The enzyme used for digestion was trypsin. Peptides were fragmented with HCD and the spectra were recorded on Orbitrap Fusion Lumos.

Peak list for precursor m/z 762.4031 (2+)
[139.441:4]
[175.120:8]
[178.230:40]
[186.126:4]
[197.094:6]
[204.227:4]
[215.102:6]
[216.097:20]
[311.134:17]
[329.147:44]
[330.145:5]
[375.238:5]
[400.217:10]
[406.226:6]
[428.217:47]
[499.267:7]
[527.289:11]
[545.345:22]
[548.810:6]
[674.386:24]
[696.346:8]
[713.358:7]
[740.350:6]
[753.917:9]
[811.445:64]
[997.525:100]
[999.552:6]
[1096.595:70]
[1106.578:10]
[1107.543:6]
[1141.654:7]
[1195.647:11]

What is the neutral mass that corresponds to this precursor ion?
The expression (m/z − 1.00728) × 2 evaluates to 1522.792 Da.

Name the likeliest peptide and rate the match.
(ac)-ATNVVWHEGLVTR, 0.99

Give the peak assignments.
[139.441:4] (?)
[175.120:8] (y1)
[178.230:40] (?)
[186.126:4] (?)
[197.094:6] (b2-H2O)
[204.227:4] (?)
[215.102:6] (b2)
[216.097:20] (int TN)
[311.134:17] (b3-H2O)
[329.147:44] (b3)
[330.145:5] (?)
[375.238:5] (y3)
[400.217:10] (a4)
[406.226:6] (y7++)
[428.217:47] (b4)
[499.267:7] (y8++)
[527.289:11] (b5)
[545.345:22] (y5)
[548.810:6] (?)
[674.386:24] (y6)
[696.346:8] (?)
[713.358:7] (b6)
[740.350:6] (?)
[753.917:9] (?)
[811.445:64] (y7)
[997.525:100] (y8)
[999.552:6] (?)
[1096.595:70] (y9)
[1106.578:10] (?)
[1107.543:6] (?)
[1141.654:7] (?)
[1195.647:11] (?)

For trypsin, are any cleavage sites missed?
Zero.

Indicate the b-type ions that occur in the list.
b2, b3, b4, b5 and b6.

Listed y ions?
y1, y3, y5, y6, y7, y8 and y9.